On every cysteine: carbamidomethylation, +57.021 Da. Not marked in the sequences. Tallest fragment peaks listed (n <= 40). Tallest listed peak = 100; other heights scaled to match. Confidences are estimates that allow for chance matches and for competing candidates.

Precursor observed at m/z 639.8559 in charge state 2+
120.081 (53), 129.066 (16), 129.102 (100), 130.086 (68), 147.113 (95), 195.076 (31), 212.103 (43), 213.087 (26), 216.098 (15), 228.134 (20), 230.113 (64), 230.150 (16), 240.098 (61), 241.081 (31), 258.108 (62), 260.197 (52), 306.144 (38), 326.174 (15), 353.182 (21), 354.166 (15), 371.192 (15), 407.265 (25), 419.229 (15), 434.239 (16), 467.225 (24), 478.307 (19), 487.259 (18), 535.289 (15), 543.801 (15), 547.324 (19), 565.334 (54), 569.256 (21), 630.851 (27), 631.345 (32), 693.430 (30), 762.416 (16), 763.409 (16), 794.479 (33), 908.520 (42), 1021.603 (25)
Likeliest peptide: QEINTKSAFLK
Reliability: very strong
Mods: none | Elemental formula: C57H95N15O18 | Calculated monoisotopic mass: 1277.6980 Da | Intensity explained: 84% | Cleavages seen: 9 of 10 | Residues whose order the peaks leave open: Q1-E2
Peak labels: F immonium (120.081), y1-H2O (129.102), y1-NH3 (130.086), y1 (147.113), internal NT (216.098), internal IN (228.134), a2 (230.113), internal TK (230.150), b2-H2O (240.098), b2-NH3 (241.081), b2 (258.108), y2 (260.197), internal SAF (306.144), b3-H2O (353.182), b3-NH3 (354.166), b3 (371.192), y3 (407.265), internal SAFL (419.229), internal KSAF (434.239), b4-H2O (467.225), y4 (478.307), y5-H2O (547.324), y5 (565.334), b5-NH3 (569.256), p-H2O 2+ (630.851), p-NH3 2+ (631.345), y6 (693.430), y7 (794.479), y8 (908.520), y9 (1021.603)

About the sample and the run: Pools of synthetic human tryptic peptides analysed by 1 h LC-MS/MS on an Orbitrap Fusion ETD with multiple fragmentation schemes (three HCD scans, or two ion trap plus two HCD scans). Conditions of this sample: run type: standard. Dissociation method: HCD. Material: synthetic peptides.